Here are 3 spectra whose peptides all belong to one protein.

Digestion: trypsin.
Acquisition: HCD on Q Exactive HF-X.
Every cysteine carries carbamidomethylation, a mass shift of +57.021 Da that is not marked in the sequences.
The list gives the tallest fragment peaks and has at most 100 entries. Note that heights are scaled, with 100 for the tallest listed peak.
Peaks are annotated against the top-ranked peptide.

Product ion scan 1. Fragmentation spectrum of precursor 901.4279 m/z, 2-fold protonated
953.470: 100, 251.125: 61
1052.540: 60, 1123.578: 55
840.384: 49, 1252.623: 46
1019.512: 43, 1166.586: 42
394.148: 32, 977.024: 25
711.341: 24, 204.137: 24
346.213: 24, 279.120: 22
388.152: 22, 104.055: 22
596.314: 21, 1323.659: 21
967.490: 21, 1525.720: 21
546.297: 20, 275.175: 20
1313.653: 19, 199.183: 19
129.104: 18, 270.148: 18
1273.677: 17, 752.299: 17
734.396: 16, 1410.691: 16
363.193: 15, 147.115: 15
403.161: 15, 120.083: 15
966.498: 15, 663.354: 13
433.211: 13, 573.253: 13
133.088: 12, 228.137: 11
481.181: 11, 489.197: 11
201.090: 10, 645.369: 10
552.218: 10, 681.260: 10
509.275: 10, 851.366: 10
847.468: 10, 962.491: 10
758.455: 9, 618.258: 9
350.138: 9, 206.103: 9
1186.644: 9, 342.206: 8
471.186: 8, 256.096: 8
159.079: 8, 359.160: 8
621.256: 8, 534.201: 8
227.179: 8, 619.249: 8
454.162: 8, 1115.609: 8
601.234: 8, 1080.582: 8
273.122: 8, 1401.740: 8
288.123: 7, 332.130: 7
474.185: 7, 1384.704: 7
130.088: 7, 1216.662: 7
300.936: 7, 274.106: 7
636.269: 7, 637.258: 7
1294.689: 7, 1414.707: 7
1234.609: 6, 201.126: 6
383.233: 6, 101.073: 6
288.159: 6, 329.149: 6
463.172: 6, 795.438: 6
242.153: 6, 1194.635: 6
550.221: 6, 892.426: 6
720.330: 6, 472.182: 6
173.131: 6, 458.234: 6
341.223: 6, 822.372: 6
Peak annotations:
m/z 1019.512: y10
m/z 1166.586: y11
m/z 388.152: b4
m/z 1313.653: y12
m/z 129.104: y1-H2O
m/z 363.193: y3
m/z 147.115: y1
m/z 120.083: Imm-F
m/z 489.197: b5
m/z 847.468: y8
m/z 962.491: y9
m/z 618.258: b6-H2O
m/z 471.186: b5-H2O
m/z 256.096: b3-NH3
m/z 159.079: b2
m/z 619.249: b6-NH3
m/z 273.122: b3
m/z 130.088: y1-NH3
m/z 636.269: b6
m/z 1414.707: y13
m/z 892.426: parent-H2O^2
Matches:
  TGNDTFFGDIASNVSEK (secure, 99%)
Probably mixed in: MFDSAEAVIEDSYAAGK [z=2] - y2 204.137, y3 275.175, b2 279.120, y4 346.213, b3 394.148, b4 481.181, y5 509.275, b5 552.218, y6 596.314, b6 681.260, y7 711.341, b7 752.299, y8 840.384, b8 851.366, y9 953.470, y10 1052.540, y11 1123.578, y12 1252.623, y13 1323.659, y14 1410.691, y15 1525.720

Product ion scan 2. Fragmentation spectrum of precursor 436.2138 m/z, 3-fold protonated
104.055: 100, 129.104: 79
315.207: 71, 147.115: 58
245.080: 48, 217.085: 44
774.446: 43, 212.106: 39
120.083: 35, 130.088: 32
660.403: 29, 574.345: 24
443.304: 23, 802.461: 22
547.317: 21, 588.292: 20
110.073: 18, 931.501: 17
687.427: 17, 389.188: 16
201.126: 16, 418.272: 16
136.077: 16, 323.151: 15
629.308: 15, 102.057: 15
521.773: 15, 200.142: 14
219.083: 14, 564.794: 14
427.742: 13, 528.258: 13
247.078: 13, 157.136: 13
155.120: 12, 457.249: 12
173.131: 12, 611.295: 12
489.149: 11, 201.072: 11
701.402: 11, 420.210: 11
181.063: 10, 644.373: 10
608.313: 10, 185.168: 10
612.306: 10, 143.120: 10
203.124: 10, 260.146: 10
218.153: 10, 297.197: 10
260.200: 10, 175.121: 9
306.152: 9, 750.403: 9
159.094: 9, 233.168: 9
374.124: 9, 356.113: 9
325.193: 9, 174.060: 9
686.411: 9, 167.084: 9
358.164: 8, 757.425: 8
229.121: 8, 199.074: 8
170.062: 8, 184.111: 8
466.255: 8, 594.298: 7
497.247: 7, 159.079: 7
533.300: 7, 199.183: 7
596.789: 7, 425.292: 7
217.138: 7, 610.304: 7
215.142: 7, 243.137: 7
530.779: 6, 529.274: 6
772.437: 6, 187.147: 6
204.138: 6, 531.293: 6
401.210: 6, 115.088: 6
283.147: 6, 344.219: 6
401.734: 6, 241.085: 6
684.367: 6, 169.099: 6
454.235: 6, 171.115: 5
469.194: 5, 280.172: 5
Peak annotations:
m/z 104.055: Imm-M
m/z 129.104: y1-H2O
m/z 315.207: y3
m/z 147.115: y1
m/z 130.088: y1-NH3
m/z 574.345: y5
m/z 443.304: y4
m/z 802.461: y7
m/z 588.292: y10^2
m/z 931.501: y8
m/z 687.427: y6
m/z 201.126: y2-NH3
m/z 102.057: Imm-E
m/z 521.773: y9-H2O^2
m/z 200.142: y2-H2O
m/z 219.083: a2
m/z 247.078: b2
m/z 457.249: y8-H2O^2
m/z 489.149: internal-DEED
m/z 218.153: y2
m/z 297.197: y3-H2O
m/z 374.124: internal-DEE
m/z 356.113: internal-DEE-H2O
m/z 358.164: internal-EDL
m/z 466.255: y8^2
m/z 425.292: y4-H2O
m/z 530.779: y9^2
m/z 344.219: y6^2
m/z 401.734: y7^2
Matches:
  MDEEDLMKPAK (secure, 99%)
Probably mixed in: PNIESAIK [z=2] - b2 212.106, y2 260.200, b3 325.193, y4 418.272, b4 454.235, y5 547.317, b6 612.306, y6 660.403, y7 774.446

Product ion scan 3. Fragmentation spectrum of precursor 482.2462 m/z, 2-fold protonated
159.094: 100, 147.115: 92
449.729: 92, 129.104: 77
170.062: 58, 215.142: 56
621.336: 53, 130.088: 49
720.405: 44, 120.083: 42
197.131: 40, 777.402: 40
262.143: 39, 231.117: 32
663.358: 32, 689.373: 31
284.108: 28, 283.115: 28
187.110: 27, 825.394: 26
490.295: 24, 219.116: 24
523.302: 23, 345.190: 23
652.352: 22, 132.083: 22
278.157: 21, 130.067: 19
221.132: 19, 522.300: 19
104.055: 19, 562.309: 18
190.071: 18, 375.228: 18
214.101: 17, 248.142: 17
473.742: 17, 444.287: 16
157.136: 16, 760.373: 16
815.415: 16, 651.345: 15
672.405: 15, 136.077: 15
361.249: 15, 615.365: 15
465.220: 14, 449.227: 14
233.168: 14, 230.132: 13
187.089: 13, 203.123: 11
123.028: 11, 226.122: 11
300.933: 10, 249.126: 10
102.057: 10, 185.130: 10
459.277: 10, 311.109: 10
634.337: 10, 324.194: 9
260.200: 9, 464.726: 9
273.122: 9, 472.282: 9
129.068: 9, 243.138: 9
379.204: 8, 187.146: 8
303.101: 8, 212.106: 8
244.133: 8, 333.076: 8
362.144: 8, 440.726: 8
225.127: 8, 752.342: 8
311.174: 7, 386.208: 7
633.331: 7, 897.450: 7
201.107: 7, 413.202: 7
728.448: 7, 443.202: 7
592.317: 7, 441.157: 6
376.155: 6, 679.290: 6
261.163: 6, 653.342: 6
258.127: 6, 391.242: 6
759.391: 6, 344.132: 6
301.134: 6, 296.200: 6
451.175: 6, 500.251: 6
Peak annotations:
m/z 159.094: Imm-W
m/z 147.115: y1
m/z 129.104: y1-H2O
m/z 130.088: y1-NH3
m/z 777.402: y7
m/z 663.358: y6
m/z 284.108: b2-NH3
m/z 278.157: y2
m/z 104.055: Imm-M
m/z 562.309: y5
m/z 760.373: y7-NH3
m/z 273.122: internal-NTG
m/z 386.208: internal-TGNL
m/z 391.242: y3
m/z 759.391: y7-H2O
m/z 301.134: b2
Matches:
  WNTGNLMK (secure, 99%)
Probably mixed in: EIVMETIK [z=2] - b2 243.138, y2 260.200, y3 361.249, y4 490.295, y5 621.336, y6 720.405

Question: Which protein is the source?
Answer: Magnesium-transporting ATPase, P-type 1 (mgtA, A0A5F0MDN8, Carnobacterium divergens).

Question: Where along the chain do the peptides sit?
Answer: TGNDTFFGDIASNVSEK (230-246), MDEEDLMKPAK (719-729), WNTGNLMK (730-737).

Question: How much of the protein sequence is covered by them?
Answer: In residues: 36 of 869, or 4%.